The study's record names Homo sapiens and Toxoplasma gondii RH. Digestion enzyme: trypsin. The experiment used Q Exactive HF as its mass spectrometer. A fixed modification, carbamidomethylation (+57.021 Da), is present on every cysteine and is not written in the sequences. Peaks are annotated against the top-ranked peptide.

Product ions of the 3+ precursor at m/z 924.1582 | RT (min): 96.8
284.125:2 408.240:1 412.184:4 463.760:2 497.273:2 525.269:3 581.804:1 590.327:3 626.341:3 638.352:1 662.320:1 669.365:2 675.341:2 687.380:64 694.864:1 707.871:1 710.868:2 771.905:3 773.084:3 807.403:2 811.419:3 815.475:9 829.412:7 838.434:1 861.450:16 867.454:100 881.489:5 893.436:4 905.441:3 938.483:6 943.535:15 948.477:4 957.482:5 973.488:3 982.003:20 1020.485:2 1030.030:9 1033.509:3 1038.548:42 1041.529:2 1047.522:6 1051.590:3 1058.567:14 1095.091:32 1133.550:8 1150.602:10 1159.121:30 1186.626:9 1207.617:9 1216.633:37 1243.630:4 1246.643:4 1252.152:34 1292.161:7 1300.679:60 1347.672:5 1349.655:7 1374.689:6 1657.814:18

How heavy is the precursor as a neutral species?
2769.453 Da, where the mass equals 3 times (m/z − 1.00728).

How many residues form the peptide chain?
Length: 26 residues.

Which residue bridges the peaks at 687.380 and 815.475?
Subtraction gives 128.095, which matches the residue mass of lysine (K) (128.095).

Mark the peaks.
284.13 = int. PAD, 408.24 = y_8++, 412.18 = int. PADQ, 463.76 = y_9-NH3++, 525.27 = int. PADQI, 590.33 = y_6, 638.35 = int. PADQIL, 662.32 = int. PTTAYQ, 669.37 = y_7-H2O, 675.34 = y_12++, 687.38 = y_7, 710.87 = y_13++, 815.48 = y_8, 867.45 = y_24+++, 938.48 = y_17++, 943.54 = y_9, 973.49 = y_18-NH3++, 982.00 = y_18++, 1030.03 = y_19-NH3++, 1038.55 = y_19++, 1041.53 = y_10-NH3, 1051.59 = b_10, 1058.57 = y_10, 1095.09 = y_20++, 1150.60 = y_21-NH3++, 1159.12 = y_21++, 1186.63 = y_11, 1207.62 = y_22-H2O++, 1216.63 = y_22++, 1243.63 = y_23-NH3++, 1252.15 = y_23++, 1292.16 = y_24-NH3++, 1300.68 = y_24++

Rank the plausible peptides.
GLPADQILSRPTTAYQDQKPGTSGLR
P(correct): 0.99